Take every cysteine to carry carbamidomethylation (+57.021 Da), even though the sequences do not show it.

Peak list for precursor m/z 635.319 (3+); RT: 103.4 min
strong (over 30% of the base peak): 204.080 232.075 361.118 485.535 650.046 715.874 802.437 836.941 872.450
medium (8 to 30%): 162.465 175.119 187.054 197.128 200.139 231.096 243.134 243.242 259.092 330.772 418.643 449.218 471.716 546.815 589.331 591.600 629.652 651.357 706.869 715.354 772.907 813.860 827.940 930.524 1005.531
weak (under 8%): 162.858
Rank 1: CAELEEELKNVTNNLK
Est. probability: 99%
Mods: only the fixed ones
Formula: C79H134N22O30S
Calculated mass: 1902.9357 Da
Share of listed intensity explained: 53%
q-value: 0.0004
Neutral mass: 1902.935 Da
Peak assignments: a_2 204.080, int. EE-CO 231.096, b_2 232.075, int. EL 243.134, int. EE 259.092, b_3 361.118, y_5 589.331, y_11^2 651.357, y_12-H2O^2 706.869, y_12^2 715.874, y_7 802.437, y_14-H2O^2 827.940, y_14^2 836.941

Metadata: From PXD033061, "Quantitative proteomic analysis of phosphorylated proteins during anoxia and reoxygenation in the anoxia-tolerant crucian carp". The sample was sourced from Carassius carassius. The sample: material: brain; extract: phosphopeptides (TiO2 enrichment). Proteolysis was carried out with trypsin. Mass spectrometer: Q Exactive.